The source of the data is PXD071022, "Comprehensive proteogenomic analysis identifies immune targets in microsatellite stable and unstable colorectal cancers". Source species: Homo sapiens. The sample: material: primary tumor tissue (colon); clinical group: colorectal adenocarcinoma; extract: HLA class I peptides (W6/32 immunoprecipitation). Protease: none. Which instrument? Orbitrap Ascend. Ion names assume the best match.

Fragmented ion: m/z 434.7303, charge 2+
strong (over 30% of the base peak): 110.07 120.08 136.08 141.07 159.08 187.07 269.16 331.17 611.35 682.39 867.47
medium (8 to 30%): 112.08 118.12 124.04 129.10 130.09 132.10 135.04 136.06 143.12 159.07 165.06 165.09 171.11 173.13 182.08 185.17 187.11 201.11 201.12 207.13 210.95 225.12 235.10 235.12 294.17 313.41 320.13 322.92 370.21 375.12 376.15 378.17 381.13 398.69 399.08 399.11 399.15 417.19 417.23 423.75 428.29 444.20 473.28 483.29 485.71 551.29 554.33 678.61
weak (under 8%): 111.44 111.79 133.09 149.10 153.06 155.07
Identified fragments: 132.10 = y1 | 269.16 = y2 | 370.21 = y3 | 483.29 = y4 | 554.33 = y5 | 611.35 = y6 | 682.39 = y7 | 187.07 = b2 | 159.08 = a2 | 110.07 = imm H
Best candidate: GEAGALTHL (almost certain)
Chemical formula: C37H61N11O13
Calculated monoisotopic mass: 867.4450 Da
Mass error: +1.2 ppm
Intensity explained: 31%
Backbone bonds with an ion: 7 of 8
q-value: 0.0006
From protein: AMP deaminase 1 (AMPD1, P23109)
Species: Homo sapiens
Neutral mass: 867.446 Da
Order not fixed by the main ion series: G1-E2